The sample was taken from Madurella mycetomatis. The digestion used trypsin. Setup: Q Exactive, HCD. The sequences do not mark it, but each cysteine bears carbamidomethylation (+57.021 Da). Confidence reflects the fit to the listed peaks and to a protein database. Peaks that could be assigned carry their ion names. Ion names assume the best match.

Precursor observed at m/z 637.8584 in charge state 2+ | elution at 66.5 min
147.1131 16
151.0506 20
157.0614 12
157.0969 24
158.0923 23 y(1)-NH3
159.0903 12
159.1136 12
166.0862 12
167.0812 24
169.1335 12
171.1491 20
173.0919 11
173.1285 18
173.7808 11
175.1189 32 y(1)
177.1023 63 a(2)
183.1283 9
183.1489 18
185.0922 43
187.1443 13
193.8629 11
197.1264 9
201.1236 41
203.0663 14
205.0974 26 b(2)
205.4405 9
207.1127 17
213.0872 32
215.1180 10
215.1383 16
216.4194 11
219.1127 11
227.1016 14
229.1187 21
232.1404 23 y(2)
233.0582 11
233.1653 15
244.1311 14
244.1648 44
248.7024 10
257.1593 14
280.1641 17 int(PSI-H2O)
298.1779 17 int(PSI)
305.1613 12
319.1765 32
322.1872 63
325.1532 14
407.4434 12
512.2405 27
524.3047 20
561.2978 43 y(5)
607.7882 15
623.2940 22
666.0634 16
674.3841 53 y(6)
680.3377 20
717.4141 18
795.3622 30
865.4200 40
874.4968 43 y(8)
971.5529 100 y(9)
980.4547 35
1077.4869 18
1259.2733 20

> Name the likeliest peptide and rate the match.
GFVPSIISLEGR
Assignment confidence: 99%

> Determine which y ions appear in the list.
y1, y2, y5, y6, y8 and y9.

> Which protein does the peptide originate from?
RNA helicase (MMYC01_205408, A0A175W2H9), residues 201 to 212.

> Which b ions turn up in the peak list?
b2.

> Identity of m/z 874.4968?
m/z 874.4968, ion y(8), the last 8 residues (SIISLEGR), charge 1+.